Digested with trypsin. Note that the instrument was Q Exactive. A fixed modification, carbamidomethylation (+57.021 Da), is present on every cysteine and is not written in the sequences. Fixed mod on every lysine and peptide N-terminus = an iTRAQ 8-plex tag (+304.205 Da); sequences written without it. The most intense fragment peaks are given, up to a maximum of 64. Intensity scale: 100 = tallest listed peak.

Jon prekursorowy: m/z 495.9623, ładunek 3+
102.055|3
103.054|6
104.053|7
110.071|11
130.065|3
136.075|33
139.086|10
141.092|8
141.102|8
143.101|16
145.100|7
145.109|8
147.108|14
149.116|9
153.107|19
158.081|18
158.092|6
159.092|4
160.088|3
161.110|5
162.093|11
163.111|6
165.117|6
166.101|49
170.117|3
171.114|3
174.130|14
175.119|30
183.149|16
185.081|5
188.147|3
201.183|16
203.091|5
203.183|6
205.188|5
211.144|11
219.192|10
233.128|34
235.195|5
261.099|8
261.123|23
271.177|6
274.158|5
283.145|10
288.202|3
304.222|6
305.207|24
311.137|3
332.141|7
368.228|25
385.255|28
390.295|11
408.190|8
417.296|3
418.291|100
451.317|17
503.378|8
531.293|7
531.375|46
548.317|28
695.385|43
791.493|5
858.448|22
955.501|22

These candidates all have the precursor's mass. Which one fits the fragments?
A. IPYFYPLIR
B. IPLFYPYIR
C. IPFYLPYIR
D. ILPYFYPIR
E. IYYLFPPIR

ILPYFYPIR (D). The counts of b and y ions that match are 3 for A, 5 for B, 4 for C, 10 for D and 4 for E.

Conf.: 99%
Ions assigned: 418.291 -> b1; 531.375 -> b2; 695.385 -> y5; 233.128 -> int. PY-CO; 136.075 -> imm(Y); 175.119 -> y1; 385.255 -> y3; 548.317 -> y4; 368.228 -> y3-NH3; 261.123 -> int. PY; 858.448 -> y6; 955.501 -> y7; 183.149 -> int. LP-CO; 211.144 -> int. LP; 283.145 -> int. YF-CO; 408.190 -> int. PYF; 531.293 -> y4-NH3; 271.177 -> y2-NH3; 158.092 -> y1-NH3; 791.493 -> b4; 288.202 -> y2; 311.137 -> int. YF